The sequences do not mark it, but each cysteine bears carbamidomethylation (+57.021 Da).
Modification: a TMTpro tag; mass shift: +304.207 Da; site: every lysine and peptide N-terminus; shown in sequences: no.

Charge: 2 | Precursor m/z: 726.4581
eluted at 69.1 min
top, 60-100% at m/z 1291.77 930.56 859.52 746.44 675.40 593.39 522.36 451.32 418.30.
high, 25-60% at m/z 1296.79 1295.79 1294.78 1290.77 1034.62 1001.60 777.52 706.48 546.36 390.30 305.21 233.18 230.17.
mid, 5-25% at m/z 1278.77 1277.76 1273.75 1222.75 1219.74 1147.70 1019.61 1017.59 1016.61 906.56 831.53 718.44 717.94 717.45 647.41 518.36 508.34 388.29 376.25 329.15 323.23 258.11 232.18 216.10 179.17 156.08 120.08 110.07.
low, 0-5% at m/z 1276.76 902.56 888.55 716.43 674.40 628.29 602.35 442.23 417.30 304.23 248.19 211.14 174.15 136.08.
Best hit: LQEALAAK - 99%
Modified residues: only the fixed ones
Mass error: +0.8 ppm
Explained intensity: 65%
Bond coverage: 7 of 7
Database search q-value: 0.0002
Taxon: Homo sapiens
Stretches of unproven order: none
Identified fragments: 451.32 y1 | 522.36 y2 | 593.39 y3 | 706.48 y4 | 777.52 y5 | 906.56 y6 | 1034.62 y7 | 418.30 b1 | 546.36 b2 | 675.40 b3 | 746.44 b4 | 859.52 b5 | 930.56 b6 | 1001.60 b7 | 888.55 y6-H2O | 1016.61 y7-H2O | 1017.59 y7-NH3 | 390.30 a1 | 518.36 a2 | 647.41 a3 | 718.44 a4 | 831.53 a5 | 902.56 a6 | 717.45 prec-H2O 2+ | 717.94 prec-NH3 2+ | 258.11 int QE | 329.15 int QEA | 442.23 int QEAL | 305.21 intact tag

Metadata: Host proteins cross-linked to influenza A haemagglutinin were knocked down by siRNA in A549 cells, and the effect on the host proteome and on haemagglutinin glycosylation after infection was measured. Full proteome and glycopeptide-enriched samples were TMT-labelled, pooled and pre-fractionated before LC-MS/MS; these runs are full-proteome fractions of one TMT set. Cells lysed in strong lysis buffer, trypsin digestion, TMT labelling, glycopeptide enrichment with phenylboronic acid beads (glyco proteome), off-line pre-fractionation, nano-LC-MS/MS on Orbitrap (Q Exactive Plus / Exploris 480). Conditions of this sample: organism: Homo sapiens; influenza A virus; strain: A549; material: cells; fraction: F14. The protease used was trypsin. Dissociation method: HCD.